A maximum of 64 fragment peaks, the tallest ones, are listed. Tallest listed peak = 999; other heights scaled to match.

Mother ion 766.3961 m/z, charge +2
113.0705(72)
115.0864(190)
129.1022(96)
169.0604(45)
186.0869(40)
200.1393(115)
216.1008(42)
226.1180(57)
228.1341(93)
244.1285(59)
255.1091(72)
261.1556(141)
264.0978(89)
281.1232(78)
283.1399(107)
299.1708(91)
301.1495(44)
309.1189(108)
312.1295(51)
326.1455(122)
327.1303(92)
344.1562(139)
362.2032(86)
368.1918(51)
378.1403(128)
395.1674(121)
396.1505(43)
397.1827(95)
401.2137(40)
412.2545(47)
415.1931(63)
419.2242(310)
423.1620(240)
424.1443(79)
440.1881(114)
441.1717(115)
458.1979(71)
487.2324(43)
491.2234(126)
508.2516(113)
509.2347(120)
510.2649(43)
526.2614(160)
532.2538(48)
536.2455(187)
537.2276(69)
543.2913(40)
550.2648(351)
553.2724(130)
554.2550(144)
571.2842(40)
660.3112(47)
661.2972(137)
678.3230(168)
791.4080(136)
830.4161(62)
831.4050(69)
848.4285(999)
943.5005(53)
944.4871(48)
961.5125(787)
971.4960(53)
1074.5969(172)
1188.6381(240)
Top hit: EGR[Deamidated]NIIGLQMGTNK (confidence 99%)
Chemical formula: C63H110N20O22S | Mass error: -3.1 ppm | Bond coverage: 10 of 13 | Source protein: Calponin-1 (CNN1, P51911) | Position in protein: 159-172
Explained peaks:
mz,ion
129.1022,y1-H2O
169.0604,b2-H2O
200.1393,internal NI-CO
228.1341,internal NI
244.1285,y2-NH3
261.1556,y2
299.1708,internal GLQ
326.1455,b3-H2O
327.1303,b3-NH3
344.1562,b3
362.2032,y3
401.2137,y4-H2O
412.2545,internal IGLQ
419.2242,y4
440.1881,b4-H2O
441.1717,b4-NH3
458.1979,b4
532.2538,y5-H2O
543.2913,a5
550.2648,y5
553.2724,b5-H2O
554.2550,b5-NH3
571.2842,b5
660.3112,y6-H2O
661.2972,y6-NH3
678.3230,y6
791.4080,y7
830.4161,y8-H2O
831.4050,y8-NH3
848.4285,y8
943.5005,y9-H2O
944.4871,y9-NH3
961.5125,y9
1074.5969,y10
1188.6381,y11

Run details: The specimen is from Homo sapiens. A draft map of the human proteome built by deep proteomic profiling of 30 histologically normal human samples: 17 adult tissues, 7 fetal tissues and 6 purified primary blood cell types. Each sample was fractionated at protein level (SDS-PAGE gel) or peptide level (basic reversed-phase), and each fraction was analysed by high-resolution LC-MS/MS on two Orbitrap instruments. Enzymatic digestion was performed using trypsin. Note that fragmentation was by HCD.